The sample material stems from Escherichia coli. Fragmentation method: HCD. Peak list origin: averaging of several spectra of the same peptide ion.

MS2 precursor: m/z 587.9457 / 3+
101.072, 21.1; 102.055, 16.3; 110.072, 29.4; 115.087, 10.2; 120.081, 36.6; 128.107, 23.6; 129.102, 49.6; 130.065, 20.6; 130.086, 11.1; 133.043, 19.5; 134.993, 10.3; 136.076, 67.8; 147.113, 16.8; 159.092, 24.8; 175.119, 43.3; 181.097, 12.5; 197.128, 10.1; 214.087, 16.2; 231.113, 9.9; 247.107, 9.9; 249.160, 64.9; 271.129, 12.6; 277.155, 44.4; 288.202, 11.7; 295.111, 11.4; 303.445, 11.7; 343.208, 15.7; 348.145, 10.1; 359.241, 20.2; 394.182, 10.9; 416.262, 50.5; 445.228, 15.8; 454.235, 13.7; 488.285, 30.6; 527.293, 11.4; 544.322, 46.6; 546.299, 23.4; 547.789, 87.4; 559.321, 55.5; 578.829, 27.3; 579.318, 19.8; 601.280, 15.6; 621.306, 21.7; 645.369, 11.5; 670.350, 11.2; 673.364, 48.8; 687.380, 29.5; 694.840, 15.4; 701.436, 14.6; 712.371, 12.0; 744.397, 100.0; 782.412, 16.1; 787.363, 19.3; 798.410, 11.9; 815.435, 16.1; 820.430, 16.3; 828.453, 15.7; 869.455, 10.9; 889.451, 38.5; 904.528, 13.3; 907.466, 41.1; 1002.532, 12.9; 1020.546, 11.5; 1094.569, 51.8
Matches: {"KLDDEWC(cam)QQAEALR": 0.99}
Chemical formula: C74H116N22O26S
Bond coverage: 9 of 13
Order not shown by the fragments: K1-E5
Assignments:
101.072	immonium Q
102.055	immonium E
133.043	immonium C(cam)
159.092	immonium W
175.119	y1
288.202	y2
359.241	y3
394.182	b6(2+)
454.235	b4-H2O
488.285	y4
559.321	y5
601.280	b5
670.350	y6-NH3
687.380	y6
787.363	b6
798.410	y7-NH3
815.435	y7